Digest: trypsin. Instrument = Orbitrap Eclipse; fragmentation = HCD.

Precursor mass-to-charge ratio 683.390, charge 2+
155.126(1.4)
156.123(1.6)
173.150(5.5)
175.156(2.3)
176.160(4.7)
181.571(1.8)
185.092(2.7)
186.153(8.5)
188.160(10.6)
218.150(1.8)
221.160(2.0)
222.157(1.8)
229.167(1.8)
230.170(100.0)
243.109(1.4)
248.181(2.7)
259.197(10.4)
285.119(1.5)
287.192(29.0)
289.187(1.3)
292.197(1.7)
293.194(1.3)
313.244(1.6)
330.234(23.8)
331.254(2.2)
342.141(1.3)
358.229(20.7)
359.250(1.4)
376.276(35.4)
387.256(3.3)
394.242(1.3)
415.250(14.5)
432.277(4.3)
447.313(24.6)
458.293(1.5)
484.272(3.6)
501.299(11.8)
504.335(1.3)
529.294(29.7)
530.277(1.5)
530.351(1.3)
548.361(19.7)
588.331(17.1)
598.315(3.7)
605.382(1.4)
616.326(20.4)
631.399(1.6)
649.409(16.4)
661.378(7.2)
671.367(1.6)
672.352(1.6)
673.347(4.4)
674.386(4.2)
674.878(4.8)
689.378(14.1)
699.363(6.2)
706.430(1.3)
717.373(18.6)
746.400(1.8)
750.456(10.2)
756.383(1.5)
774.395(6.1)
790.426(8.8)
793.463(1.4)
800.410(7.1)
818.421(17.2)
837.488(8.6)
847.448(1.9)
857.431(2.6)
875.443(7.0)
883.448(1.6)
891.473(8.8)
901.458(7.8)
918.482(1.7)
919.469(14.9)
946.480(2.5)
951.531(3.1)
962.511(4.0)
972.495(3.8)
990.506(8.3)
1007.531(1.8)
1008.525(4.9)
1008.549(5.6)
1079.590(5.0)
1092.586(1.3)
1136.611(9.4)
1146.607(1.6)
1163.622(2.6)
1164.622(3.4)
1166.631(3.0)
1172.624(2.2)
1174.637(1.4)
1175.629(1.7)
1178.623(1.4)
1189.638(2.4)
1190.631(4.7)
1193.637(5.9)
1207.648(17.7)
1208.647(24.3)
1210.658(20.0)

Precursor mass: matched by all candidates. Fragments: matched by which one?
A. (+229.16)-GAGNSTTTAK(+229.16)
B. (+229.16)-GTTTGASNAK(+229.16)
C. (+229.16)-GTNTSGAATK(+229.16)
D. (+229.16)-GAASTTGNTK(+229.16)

A, peptide (+229.16)-GAGNSTTTAK(+229.16). The counts of b and y ions that match are 18 for A, 6 for B, 6 for C and 6 for D.

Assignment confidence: confident
Fragment matches: y1 376.276; y2 447.313; y3 548.361; y4 649.409; y5 750.456; y6 837.488; y7 951.531; y8 1008.549; y9 1079.590; b1 287.192; b2 358.229; b3 415.250; b4 529.294; b5 616.326; b6 717.373; b7 818.421; b8 919.469; b9 990.506; y1-NH3 359.250; y3-H2O 530.351; y4-H2O 631.399; b5-H2O 598.315; b6-H2O 699.363; b7-H2O 800.410; b8-H2O 901.458; b9-H2O 972.495; a1 259.197; a2 330.234; a3 387.256; a4 501.299; a5 588.331; a6 689.378; a7 790.426; a8 891.473; a9 962.511; p-H2O²⁺ 674.386; p-NH3²⁺ 674.878; internal-AGN 243.109; cleaved tag 230.170